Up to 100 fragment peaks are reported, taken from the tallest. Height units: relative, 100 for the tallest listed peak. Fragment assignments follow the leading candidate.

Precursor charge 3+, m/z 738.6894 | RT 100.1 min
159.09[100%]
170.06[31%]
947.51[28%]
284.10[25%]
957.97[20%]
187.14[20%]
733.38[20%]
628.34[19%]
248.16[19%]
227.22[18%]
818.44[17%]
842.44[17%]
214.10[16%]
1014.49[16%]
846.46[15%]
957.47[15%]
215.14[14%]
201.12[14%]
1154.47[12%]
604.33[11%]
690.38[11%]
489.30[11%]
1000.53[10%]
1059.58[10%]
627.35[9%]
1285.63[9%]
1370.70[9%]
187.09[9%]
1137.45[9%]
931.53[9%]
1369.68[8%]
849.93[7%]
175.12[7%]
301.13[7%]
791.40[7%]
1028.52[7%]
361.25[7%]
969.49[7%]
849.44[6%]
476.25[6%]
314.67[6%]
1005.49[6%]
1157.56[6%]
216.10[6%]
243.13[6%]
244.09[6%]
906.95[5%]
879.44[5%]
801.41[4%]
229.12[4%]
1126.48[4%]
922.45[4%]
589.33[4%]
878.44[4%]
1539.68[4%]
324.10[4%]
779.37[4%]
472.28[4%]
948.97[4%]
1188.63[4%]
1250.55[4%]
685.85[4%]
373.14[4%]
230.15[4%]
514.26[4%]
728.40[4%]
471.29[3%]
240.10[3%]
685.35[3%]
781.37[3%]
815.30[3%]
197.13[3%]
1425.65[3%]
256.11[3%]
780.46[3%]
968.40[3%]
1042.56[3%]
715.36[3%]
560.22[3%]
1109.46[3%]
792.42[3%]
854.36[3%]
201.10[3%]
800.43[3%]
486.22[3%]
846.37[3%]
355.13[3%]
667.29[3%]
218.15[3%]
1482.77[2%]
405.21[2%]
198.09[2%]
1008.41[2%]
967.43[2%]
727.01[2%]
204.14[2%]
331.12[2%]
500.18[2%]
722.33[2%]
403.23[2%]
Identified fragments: 248.16 y2; 361.25 y3; 489.30 y4; 604.33 y5; 733.38 y6; 846.46 y7; 947.51 y8; 1369.68 y12; 685.35 y12²⁺; 1482.77 y13; 792.42 y14²⁺; 849.44 y15²⁺; 906.95 y16²⁺; 957.47 y17²⁺; 1014.49 y18²⁺; 301.13 b2; 1154.47 b10; 230.15 y2-H2O; 471.29 y4-H2O; 472.28 y4-NH3; 715.36 y6-H2O; 1005.49 y18-H2O²⁺; 284.10 b2-NH3; 500.18 b4-NH3; 1137.45 b10-NH3; 1126.48 a10; 187.14 internal TL-CO; 197.13 internal TL-H2O; 198.09 internal NT-H2O; 215.14 internal TL; 216.10 internal NT; 243.13 internal LE; 244.09 internal DQ; 331.12 internal NTD; 355.13 internal EDQ-H2O; 373.14 internal EDQ; 486.22 internal LEDQ; 159.09 imm(W); 685.85 y12²⁺+i; 849.93 y15²⁺+i; 957.97 y17²⁺+i; 1370.70 y12+i
Ranked matches:
  WNTDNTLGTEITLEDQLTK with a sodium ion in place of a proton (+21.982 Da) (unlocalised) (0.90)
Precursor neutral mass: 2213.046 Da

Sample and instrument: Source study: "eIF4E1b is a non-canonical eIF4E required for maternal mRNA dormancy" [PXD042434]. The analysed material came from Danio rerio. For digestion, trypsin was used. Fragmentation = HCD.